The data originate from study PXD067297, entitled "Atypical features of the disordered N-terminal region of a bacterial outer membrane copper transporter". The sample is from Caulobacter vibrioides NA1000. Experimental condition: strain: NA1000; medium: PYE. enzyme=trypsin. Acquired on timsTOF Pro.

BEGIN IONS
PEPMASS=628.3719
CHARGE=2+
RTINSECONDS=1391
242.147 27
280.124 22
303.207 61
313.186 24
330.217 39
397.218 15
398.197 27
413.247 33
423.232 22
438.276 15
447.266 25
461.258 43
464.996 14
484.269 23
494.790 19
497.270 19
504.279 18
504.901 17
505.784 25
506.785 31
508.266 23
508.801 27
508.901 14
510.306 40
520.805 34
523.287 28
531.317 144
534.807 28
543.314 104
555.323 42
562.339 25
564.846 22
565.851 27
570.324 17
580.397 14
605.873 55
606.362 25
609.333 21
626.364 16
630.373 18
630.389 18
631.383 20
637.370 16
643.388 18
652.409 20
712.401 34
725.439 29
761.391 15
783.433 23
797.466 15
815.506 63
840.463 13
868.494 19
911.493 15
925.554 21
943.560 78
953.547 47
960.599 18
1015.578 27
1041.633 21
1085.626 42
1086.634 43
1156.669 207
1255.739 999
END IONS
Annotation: 303.21 is y3, 531.32 is y5, 630.39 is y6, 815.51 is y7, 943.56 is y8, 1085.63 is y10, 543.31 is y10^2+, 1156.67 is y11, 242.15 is b3, 313.19 is b4, 626.36 is b6, 725.44 is b7, 953.55 is b9, 505.78 is b10^2+, 555.32 is b11^2+, 925.55 is y8-18, 534.81 is y10-17^2+, 570.32 is y11-17^2+, 423.23 is b5-18, 609.33 is b6-17, 497.27 is b10-17^2+, 1255.74 is p, 1086.63 is y10 iso1
Call: VAAAQK(cam)VLDGVK 90%
Chemical formula: C55H98N16O17 | Explained intensity: 68% | Bond coverage: 10 of 11 | Observed mass: 1254.729 Da